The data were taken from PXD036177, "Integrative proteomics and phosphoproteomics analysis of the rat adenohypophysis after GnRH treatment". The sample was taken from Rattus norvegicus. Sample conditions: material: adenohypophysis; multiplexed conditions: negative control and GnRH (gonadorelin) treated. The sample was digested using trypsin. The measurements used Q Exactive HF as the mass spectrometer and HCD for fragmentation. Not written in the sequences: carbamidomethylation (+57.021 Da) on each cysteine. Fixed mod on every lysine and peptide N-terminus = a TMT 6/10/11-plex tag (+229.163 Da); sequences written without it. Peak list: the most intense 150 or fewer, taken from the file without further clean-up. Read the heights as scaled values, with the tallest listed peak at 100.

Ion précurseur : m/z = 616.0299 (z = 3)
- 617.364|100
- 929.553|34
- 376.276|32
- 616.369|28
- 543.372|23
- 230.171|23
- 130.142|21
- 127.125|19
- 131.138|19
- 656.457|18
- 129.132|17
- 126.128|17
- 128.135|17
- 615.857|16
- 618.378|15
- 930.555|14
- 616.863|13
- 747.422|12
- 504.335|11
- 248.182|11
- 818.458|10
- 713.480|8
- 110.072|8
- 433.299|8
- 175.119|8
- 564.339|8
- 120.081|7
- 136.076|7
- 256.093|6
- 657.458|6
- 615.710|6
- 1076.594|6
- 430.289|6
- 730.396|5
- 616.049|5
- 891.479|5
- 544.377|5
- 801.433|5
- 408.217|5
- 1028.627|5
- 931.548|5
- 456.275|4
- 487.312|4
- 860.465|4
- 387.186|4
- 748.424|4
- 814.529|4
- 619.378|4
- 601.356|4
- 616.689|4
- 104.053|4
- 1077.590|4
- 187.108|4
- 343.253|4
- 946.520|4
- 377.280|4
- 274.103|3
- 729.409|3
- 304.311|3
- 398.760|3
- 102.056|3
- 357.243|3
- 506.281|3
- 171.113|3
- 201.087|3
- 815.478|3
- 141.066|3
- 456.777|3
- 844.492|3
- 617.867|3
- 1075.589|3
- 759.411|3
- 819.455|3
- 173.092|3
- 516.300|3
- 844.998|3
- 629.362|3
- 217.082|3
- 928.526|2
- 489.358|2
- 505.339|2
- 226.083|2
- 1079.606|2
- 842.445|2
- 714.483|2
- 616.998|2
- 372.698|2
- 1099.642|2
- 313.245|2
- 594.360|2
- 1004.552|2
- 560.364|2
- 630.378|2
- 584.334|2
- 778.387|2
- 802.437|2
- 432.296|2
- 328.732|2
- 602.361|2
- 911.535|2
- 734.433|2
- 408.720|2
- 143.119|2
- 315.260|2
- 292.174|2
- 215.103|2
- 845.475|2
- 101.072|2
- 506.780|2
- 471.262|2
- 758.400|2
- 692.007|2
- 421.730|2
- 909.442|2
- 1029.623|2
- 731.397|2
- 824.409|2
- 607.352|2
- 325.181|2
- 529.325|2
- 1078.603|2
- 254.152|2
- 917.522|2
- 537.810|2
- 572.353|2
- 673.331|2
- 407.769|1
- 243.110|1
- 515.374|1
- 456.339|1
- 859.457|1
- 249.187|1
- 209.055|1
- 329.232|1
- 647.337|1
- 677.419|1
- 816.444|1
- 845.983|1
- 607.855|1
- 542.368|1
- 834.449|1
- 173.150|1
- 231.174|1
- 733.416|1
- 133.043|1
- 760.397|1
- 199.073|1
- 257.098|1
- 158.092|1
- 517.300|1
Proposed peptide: SLLLGTDVAENQK
Reliability: 99%
Modified residues: only the fixed ones; Elemental formula: C75[13C]8H142N18[15N]2O26; Theoretical neutral mass: 1845.0613 Da; Error: +3.5 ppm; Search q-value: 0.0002; Neutral mass: 1845.068 Da; Order not fixed by the main ion series: S1-L2
Assigned peaks: 929.553 b7, 376.276 y1, 543.372 b3, 230.171 cleaved tag, 130.142 tag reporter, 127.125 tag reporter, 131.138 tag reporter, 656.457 b4, 129.132 tag reporter, 126.128 tag reporter, 128.135 tag reporter, 618.378 y3, 930.555 b7 isotope, 747.422 y4, 504.335 y2, 818.458 y5, 713.480 b5, 256.093 int GTD-H2O, 657.458 b4 isotope, 430.289 b2, 730.396 y4-NH3, 544.377 b3 isotope, 801.433 y5-NH3, 1028.627 b8, 487.312 y2-NH3, 387.186 int LGTD, 748.424 y4 isotope, 814.529 b6, 619.378 y3 isotope, 601.356 y3-NH3, 187.108 int DV-CO, 377.280 y1 isotope, 274.103 int GTD, 729.409 y4-H2O, 102.056 imm(E), 171.113 int LG, 201.087 int AE, 819.455 y5 isotope, 173.092 int AE-CO, 217.082 int TD, 505.339 y2 isotope, 714.483 b5 isotope, 802.437 y5-NH3 isotope, 602.361 y3-NH3 isotope, 911.535 b7-H2O, 143.119 int LG-CO, 215.103 int DV, 101.072 imm(Q), 1029.623 b8 isotope, 731.397 y4-NH3 isotope, 917.522 y6, 243.110 int NQ, 515.374 a3, 231.174 cleaved tag isotope, 199.073 int TD-H2O, 257.098 int GTD-H2O isotope